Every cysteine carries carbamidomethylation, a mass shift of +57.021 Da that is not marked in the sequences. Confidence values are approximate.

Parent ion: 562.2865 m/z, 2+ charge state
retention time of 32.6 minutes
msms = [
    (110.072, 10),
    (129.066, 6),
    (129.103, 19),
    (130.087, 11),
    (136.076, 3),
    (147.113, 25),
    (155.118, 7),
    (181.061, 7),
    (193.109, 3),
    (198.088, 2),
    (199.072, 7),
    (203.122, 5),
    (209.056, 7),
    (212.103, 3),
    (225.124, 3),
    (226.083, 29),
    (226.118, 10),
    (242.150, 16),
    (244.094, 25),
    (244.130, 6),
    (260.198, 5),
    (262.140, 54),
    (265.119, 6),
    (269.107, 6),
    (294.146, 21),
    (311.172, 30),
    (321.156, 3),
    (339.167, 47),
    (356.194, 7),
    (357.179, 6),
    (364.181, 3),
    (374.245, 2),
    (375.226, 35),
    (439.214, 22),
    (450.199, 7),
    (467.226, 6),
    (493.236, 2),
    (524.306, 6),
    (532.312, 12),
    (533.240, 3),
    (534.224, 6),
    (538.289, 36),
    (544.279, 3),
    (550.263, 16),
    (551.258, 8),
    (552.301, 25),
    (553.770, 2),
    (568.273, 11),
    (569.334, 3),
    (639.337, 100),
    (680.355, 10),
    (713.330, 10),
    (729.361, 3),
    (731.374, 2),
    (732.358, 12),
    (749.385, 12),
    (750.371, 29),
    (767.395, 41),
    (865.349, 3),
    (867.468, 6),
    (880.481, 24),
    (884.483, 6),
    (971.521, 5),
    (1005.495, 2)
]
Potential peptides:
* ENLQTYIDK, high
Share of listed intensity explained: 64% | From protein: ATPase PAAT (PAAT, Q9H8K7) | Organism: Homo sapiens | Measured neutral mass: 1122.558 Da
Peaks accounted for: 147.113: y1, 262.140: y2, 375.226: y3, 538.289: y4, 639.337: y5, 767.395: y6, 880.481: y7, 244.094: b2, 357.179: b3, 129.103: y1-18, 130.087: y1-17, 244.130: y2-18, 749.385: y6-18, 750.371: y6-17, 226.083: b2-18, 339.167: b3-18, 467.226: b4-18, 568.273: b5-18, 553.770: parent-17^2, 242.150: internal LQ, 265.119: internal TY, 356.194: internal NLQ, 136.076: imm Y

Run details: Organism(s): Homo sapiens. Method used for fragmentation: HCD.